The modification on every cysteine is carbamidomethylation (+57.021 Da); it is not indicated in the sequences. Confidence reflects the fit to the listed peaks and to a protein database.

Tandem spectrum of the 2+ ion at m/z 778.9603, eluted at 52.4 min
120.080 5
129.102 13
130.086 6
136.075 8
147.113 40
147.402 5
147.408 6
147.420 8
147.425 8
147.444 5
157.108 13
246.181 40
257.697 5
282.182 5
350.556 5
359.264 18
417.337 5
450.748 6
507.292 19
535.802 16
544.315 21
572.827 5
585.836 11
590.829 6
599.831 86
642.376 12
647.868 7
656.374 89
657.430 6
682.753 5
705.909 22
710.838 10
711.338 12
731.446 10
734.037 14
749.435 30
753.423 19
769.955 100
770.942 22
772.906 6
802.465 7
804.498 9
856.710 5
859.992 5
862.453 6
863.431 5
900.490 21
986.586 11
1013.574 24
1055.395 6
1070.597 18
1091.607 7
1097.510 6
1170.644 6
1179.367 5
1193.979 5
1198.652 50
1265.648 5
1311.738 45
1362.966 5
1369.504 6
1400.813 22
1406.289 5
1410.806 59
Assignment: RPLVASEFLGQLVK
Est. probability: 0.99
Modifications: none
Monoisotopic mass: 1555.9086 Da
Error: -1.6 ppm
Cleavages seen: 9 of 13
Order not fixed by the main ion series: P2-V4, A5-E7
What each peak is: y1 at 147.113, y2 at 246.181, y3 at 359.264, y6 at 657.430, y7 at 804.498, y10 at 1091.607, y13 at 1400.813, b7 at 753.423, b8 at 900.490, b8++ at 450.748, b9 at 1013.574, b9++ at 507.292, b10 at 1070.597, b10++ at 535.802, b11 at 1198.652, b11++ at 599.831, b12 at 1311.738, b12++ at 656.374, b13 at 1410.806, b13++ at 705.909, y1-H2O at 129.102, y1-NH3 at 130.086, b11-H2O++ at 590.829, precursor-H2O++ at 769.955, imm(F) at 120.080

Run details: Experimental condition: run type: standard. MS/MS fragmentation: HCD. These are synthetic peptides, not a digest.